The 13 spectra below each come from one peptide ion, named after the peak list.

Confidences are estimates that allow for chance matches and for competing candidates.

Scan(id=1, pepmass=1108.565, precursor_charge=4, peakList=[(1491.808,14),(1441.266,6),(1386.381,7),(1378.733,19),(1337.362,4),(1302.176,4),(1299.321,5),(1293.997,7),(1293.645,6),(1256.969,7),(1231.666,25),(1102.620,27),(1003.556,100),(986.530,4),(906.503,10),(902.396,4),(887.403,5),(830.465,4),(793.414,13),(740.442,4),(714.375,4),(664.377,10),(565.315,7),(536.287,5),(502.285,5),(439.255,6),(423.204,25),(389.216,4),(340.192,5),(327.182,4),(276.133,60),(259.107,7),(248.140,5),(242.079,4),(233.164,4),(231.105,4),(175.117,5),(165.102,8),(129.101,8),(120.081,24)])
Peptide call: FQFIQGAEESGDKIFMGNLDNSGLKVNLFEVPLEVQYVR
Probability correct: 0.90
Ion assignments:
120.081  imm(F)
175.117  y1
248.140  a2
259.107  b2-NH3
276.133  b2
389.216  int(QFI)
423.204  b3
439.255  int(EVPL)
502.285  y8²⁺
536.287  b4
565.315  y4
664.377  y5
793.414  y6
906.503  y7
986.530  y8-NH3
1003.556  y8
1102.620  y9
1231.666  y10
1299.321  y35³⁺
1302.176  y23²⁺
1378.733  y11
1441.266  y25²⁺
1491.808  y12

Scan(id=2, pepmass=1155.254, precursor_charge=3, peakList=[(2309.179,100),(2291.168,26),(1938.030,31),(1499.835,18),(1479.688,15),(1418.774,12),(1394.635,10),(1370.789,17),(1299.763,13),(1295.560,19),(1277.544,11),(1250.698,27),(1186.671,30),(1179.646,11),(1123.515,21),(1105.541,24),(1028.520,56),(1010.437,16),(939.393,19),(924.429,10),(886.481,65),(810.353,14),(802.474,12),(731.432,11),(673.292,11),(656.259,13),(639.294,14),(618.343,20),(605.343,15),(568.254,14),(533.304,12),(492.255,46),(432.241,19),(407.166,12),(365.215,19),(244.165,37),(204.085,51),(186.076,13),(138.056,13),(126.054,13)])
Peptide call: KVC[Carbamidomethyl]GGISALPPVAPAPVIQEC[Carbamidomethyl]YQPYYLPGYR
Probability correct: 0.90
Ion assignments:
365.215  int(PPVA)
492.255  y4
533.304  int(PPVAPA)
605.343  y5
886.481  b9
1028.520  y8
1179.646  b12
1250.698  b13
1418.774  b15
1479.688  y11
2291.168  b22-NH3

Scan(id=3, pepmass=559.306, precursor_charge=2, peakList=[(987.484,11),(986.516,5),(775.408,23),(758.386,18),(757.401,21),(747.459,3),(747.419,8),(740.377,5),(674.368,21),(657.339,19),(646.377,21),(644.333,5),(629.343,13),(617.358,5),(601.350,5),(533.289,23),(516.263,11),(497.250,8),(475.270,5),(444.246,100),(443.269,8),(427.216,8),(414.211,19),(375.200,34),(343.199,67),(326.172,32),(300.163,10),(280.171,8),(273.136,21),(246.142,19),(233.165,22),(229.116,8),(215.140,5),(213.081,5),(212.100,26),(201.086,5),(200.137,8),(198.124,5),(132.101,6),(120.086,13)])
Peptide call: FLNWITPNL
Probability correct: 0.99
Ion assignments:
132.101  y1
212.100  int(PN)
215.140  int(IT)
229.116  y2-NH3
233.165  a2
246.142  y2
326.172  y3-NH3
343.199  y3
375.200  b3
414.211  int(LNW)
427.216  y4-NH3
444.246  y4
657.339  b5-NH3
674.368  b5
747.419  a6
757.401  b6-H2O
758.386  b6-NH3
775.408  b6
986.516  b8

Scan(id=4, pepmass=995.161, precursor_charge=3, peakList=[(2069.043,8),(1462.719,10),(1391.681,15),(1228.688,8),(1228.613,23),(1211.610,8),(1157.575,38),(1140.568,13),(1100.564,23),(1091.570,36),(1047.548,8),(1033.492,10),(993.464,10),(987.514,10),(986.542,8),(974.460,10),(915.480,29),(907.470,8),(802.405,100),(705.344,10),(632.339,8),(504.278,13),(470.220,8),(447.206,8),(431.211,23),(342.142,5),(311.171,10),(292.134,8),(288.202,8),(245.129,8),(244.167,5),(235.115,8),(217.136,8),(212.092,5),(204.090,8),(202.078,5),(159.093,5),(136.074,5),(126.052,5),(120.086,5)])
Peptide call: GPHLVQSDGTVPFWAYAGNAIPSSDQIR
Probability correct: 0.90
Ion assignments:
136.074  imm(Y)
159.093  imm(W)
235.115  int(PH)
245.129  int(PF)
288.202  y2
292.134  b3
632.339  b6
705.344  y6
802.405  y7
915.480  y8
974.460  b10-H2O
986.542  y9
987.514  y18-H2O²⁺
1091.570  b11
1100.564  y10
1140.568  y11-NH3
1157.575  y11
1211.610  y12-NH3
1228.613  y12
1391.681  y13
1462.719  y14

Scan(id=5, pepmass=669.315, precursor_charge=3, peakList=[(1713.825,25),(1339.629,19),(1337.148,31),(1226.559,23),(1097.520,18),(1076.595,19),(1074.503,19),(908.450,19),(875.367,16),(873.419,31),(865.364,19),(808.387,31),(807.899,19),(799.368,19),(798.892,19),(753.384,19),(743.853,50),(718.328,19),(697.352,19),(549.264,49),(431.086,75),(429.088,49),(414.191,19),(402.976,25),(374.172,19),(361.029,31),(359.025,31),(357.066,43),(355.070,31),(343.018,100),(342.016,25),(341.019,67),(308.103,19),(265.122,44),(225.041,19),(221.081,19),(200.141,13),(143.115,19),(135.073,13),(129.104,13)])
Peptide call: EYVQFLESHQQNVNDR
Probability correct: 0.90
Ion assignments:
265.122  a2
374.172  b3-H2O
549.264  y9²⁺
743.853  y12²⁺
798.892  y13-H2O²⁺
799.368  y13-NH3²⁺
807.899  y13²⁺
873.419  y7
1097.520  y9
1226.559  y10
1339.629  y11
1713.825  y14

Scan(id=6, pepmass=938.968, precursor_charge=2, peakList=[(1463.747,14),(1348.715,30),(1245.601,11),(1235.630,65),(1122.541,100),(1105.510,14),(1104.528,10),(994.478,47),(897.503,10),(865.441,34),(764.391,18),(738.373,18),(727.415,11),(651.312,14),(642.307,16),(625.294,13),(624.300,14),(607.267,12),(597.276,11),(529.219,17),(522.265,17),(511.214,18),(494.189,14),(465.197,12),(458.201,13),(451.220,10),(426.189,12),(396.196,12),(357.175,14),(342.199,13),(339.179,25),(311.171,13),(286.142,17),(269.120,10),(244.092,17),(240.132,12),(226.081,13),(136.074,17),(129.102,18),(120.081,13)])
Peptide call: ENIGDLIQETLEAFER
Probability correct: 0.99
Ion assignments:
120.081  imm(F)
226.081  b2-H2O
244.092  b2
342.199  int(DLI)
357.175  b3
511.214  b5-H2O
522.265  y4
529.219  b5
624.300  b6-H2O
642.307  b6
651.312  y5
738.373  b7-NH3
764.391  y6
865.441  y7
994.478  y8
1104.528  y9-H2O
1105.510  y9-NH3
1122.541  y9
1235.630  y10
1348.715  y11
1463.747  y12

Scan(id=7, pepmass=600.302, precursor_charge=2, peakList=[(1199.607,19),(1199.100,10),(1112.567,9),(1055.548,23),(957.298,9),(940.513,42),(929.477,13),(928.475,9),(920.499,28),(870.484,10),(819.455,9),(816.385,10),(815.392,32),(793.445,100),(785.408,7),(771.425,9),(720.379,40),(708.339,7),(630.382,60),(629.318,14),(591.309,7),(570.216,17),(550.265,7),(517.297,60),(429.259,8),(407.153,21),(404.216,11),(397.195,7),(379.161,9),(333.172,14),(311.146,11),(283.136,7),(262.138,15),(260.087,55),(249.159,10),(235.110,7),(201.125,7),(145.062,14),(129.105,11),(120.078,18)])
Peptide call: SGDFYILAADK
Probability correct: 0.99
Ion assignments:
120.078  imm(F)
145.062  b2
260.087  b3
262.138  y2
333.172  y3
379.161  a4
404.216  y4
407.153  b4
517.297  y5
570.216  b5
630.382  y6
793.445  y7
940.513  y8
1055.548  y9
1112.567  y10

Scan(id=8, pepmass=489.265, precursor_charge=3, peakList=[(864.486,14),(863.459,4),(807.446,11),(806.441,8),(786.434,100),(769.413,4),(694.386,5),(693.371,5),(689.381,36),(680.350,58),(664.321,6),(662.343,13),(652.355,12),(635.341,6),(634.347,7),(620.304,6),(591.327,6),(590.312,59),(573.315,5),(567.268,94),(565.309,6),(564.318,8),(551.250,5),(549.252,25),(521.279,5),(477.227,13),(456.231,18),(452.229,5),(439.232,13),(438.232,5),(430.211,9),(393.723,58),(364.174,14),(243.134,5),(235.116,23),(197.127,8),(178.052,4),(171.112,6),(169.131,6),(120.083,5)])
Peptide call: HPFGQIPVLENSK
Probability correct: 0.99
Ion assignments:
120.083  imm(F)
169.131  int(PV-CO)
197.127  int(PV)
235.116  b2
243.134  int(LE)
364.174  b3-H2O
393.723  y7²⁺
430.211  int(PFGQ)
477.227  y4
549.252  b5-H2O
567.268  b5
590.312  y5
652.355  a6
662.343  b6-H2O
680.350  b6
689.381  y6
769.413  y7-NH3
786.434  y7

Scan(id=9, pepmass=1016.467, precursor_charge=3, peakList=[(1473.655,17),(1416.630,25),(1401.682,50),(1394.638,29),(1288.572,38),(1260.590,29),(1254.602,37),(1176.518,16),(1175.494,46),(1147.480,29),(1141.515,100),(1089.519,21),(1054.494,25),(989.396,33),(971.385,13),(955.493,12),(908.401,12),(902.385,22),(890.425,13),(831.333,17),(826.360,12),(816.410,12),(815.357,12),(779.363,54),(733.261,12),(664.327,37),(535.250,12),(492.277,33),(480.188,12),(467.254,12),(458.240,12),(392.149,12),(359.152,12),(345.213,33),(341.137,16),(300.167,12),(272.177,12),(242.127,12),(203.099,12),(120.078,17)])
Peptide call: GC[Carbamidomethyl]EDNRVASWLQTEFLSFQDGDFPTK
Probability correct: 0.99
Ion assignments:
120.078  imm(F)
345.213  y3
458.240  int(ASWL)
492.277  y4
664.327  y6
779.363  y7
815.357  b14-NH3²⁺
831.333  b7
902.385  b8
971.385  b9-H2O
989.396  b9
1054.494  y9
1141.515  y10
1175.494  b10
1254.602  y11
1288.572  b11
1401.682  y12
1416.630  b12

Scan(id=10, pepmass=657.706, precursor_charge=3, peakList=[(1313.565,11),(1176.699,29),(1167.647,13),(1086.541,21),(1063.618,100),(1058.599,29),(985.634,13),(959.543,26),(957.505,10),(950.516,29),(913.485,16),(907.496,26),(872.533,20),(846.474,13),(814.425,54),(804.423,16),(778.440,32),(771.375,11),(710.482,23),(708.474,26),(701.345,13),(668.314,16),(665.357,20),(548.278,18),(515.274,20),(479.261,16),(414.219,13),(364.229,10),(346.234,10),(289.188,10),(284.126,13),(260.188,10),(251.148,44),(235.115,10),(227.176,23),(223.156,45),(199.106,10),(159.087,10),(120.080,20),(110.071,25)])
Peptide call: LLLPHWAQVVLADPEAAK
Probability correct: 0.90
Ion assignments:
110.071  imm(H)
227.176  b2
289.188  y3
515.274  y5
701.345  y7
814.425  y8
913.485  y9
959.543  b8
1058.599  b9

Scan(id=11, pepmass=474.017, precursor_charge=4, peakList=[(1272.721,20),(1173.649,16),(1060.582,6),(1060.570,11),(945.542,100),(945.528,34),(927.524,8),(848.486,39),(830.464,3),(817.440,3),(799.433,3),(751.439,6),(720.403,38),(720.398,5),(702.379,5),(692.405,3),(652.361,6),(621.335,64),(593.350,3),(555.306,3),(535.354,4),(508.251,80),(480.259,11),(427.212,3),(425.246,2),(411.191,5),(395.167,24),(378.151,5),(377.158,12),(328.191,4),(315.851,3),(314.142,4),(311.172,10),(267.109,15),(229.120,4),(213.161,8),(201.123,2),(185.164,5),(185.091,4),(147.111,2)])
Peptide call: HEQILVLDPPTDLKFK
Probability correct: 0.99
Ion assignments:
147.111  y1
185.164  int(LV-CO)
201.123  int(LD-CO)
213.161  int(LV)
229.120  int(LD)
267.109  b2
311.172  b5²⁺
315.851  y8³⁺
377.158  b3-H2O
395.167  b3
480.259  a4
508.251  b4
535.354  y4
621.335  b5
652.361  int(PPTDLK)
692.405  a6
702.379  int(PTDLKF)
720.403  b6
751.439  y6
848.486  y7
927.524  y8-H2O
945.542  y8
1060.570  y9
1173.649  y10
1272.721  y11

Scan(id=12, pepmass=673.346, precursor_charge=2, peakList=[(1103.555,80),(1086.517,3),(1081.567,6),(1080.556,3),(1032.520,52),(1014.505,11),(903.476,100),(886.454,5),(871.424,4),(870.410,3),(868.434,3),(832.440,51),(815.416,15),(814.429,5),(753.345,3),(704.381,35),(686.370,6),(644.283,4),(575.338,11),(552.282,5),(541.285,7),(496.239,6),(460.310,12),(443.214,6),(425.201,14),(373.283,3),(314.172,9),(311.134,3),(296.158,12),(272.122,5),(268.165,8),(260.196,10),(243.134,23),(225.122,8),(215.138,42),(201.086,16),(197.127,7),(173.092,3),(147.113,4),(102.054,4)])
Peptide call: ELAEAQEDSILK
Probability correct: 0.99
Ion assignments:
102.054  a1
147.113  y1
173.092  int(AE-CO)
201.086  int(AE)
215.138  a2
225.122  b2-H2O
243.134  b2
260.196  y2
272.122  int(AEA)
296.158  b3-H2O
314.172  b3
373.283  y3
425.201  b4-H2O
443.214  b4
460.310  y4
496.239  b5-H2O
552.282  y10²⁺
575.338  y5
686.370  y6-H2O
704.381  y6
753.345  b7-H2O
814.429  y7-H2O
815.416  y7-NH3
832.440  y7
886.454  y8-NH3
903.476  y8
1014.505  y9-H2O
1032.520  y9
1103.555  y10

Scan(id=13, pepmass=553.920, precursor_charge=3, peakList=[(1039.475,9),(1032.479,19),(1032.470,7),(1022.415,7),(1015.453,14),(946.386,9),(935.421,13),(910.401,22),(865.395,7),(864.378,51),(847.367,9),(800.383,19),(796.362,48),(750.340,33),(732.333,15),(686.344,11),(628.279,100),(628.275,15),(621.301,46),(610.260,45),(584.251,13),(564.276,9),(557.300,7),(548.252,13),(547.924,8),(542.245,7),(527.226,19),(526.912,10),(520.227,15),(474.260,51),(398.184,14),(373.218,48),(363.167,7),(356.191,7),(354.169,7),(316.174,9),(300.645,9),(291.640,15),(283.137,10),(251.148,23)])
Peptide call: HLM[Oxidation]ETPANEM[Oxidation]TPTR
Probability correct: 0.99
Ion assignments:
251.148  b2
283.137  int(PAN)
356.191  y3-NH3
363.167  b6²⁺
373.218  y3
398.184  b3
474.260  y4
520.227  b9²⁺
527.226  b4
557.300  y5-CH4SO
564.276  b5-CH4SO
610.260  b5-H2O
621.301  y5
628.275  b5
686.344  y6-CH4SO
732.333  y6-H2O
750.340  y6
796.362  b7
800.383  y7-CH4SO
847.367  y7-NH3
864.378  y7
910.401  b8
935.421  y8
1015.453  y9-NH3
1022.415  b9-NH3
1032.479  y9

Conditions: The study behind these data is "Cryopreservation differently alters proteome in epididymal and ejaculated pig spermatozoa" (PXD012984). organism=Sus scrofa domesticus. The study compares the proteome of fresh and frozen-thawed boar spermatozoa taken from the cauda epididymis and from the ejaculate of the same boars, which differ in how well they survive freezing. Four sperm sources (fresh and frozen-thawed, epididymal and ejaculated) were quantified by SWATH with three technical replicates each. Sperm pellets extracted in urea/thiourea/CHAPS buffer, cleaned by 1D SDS-PAGE, in-gel trypsin digestion; nanoLC C18 180 min gradient on TripleTOF 5600, data-dependent acquisition for the spectral library and SWATH for quantification. Conditions of this sample: material: spermatozoa. Peptides were produced with trypsin as the protease. Tandem mass spectra were obtained on TripleTOF 5600.